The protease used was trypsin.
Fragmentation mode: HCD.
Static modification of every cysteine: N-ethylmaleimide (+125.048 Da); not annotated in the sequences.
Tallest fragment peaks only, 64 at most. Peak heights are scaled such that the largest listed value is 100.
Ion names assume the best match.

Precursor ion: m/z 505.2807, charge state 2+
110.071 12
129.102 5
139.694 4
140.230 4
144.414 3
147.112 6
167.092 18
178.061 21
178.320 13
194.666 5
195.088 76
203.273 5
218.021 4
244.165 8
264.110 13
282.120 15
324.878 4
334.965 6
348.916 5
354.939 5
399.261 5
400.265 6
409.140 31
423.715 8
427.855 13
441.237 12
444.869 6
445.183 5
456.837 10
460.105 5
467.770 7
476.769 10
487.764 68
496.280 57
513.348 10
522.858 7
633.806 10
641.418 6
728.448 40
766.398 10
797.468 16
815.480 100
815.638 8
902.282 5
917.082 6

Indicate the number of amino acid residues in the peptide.
Number of residues: 9.

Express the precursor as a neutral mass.
Taking the proton mass 1.00728 off the m/z and then multiplying by 2 gives 1008.547 Da.

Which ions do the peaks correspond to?
y(1) +K at 147.112; y(2) +P at 244.165; y(3) +R at 400.265; y(4) +L at 513.348; y(5) +Q at 641.418; y(6) +S at 728.448; y(7) +S at 815.480; y(8)++ +H at 476.769; b(2) +GH at 195.088; b(3) +S at 282.120; b(7) at 766.398; y(1)-H2O at 129.102; y(7)-H2O at 797.468; y(8)-H2O++ at 467.770; b(3)-H2O at 264.110; b(8)-NH3++ at 423.715; a(2) at 167.092; p-H2O++ at 496.280; imm. H at 110.071

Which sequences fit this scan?
1. GHSSQLRPK 0.99

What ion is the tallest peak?
It is y(7) at m/z 815.480: the last 7 residues (SSQLRPK), charge 1+.

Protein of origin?
RHTO0S19e01398g1_1 (RHTO0S_19e01398g, A0A061BL03, Rhodotorula toruloides), residues 116 to 124; it is shared, with other genes numbering 1.